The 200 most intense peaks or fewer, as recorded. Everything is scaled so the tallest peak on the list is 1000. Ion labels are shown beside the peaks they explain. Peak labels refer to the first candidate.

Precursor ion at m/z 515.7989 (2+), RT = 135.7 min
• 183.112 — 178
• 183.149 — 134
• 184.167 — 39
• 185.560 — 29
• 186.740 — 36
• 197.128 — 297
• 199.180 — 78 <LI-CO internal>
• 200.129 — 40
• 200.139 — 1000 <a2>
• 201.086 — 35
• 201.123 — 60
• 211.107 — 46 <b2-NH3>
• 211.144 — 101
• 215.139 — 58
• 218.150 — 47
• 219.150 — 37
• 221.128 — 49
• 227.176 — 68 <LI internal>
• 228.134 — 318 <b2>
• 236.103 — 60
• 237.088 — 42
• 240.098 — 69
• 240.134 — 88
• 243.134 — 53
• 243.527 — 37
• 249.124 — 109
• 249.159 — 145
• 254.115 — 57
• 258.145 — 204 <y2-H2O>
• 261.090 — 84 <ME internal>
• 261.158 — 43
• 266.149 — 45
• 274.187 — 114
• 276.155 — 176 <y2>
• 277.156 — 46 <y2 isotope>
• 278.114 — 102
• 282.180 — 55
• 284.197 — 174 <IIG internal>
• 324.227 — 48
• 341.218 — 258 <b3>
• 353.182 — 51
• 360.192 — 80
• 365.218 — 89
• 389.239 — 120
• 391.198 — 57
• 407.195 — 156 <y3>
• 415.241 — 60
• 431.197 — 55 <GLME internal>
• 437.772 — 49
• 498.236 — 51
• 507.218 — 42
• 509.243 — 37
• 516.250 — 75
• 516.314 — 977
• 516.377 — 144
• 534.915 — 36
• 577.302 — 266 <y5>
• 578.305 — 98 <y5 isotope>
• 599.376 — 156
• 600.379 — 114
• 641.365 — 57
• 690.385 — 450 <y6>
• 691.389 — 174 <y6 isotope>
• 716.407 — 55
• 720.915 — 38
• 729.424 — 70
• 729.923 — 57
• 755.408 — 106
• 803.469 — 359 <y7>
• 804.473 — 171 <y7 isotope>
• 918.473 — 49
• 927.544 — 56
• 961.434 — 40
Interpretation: NLIIGLMEK
Confidence: probable
Molecular formula: C46H83N11O13S
Calculated monoisotopic mass: 1029.5893 Da
Precursor mass error: -5.8 ppm
Share of listed intensity explained: 46%
Protein's organism: Chlorobaculum tepidum
Precursor neutral mass: 1029.583 Da

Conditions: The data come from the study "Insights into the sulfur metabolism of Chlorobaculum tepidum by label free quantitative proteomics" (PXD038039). Species of origin: Chlorobaculum tepidum TLS. Recorded for this sample: material: whole cell lysate; time: 40 hours post incubation. The proteins were cleaved with trypsin. Fragmentation mode: HCD.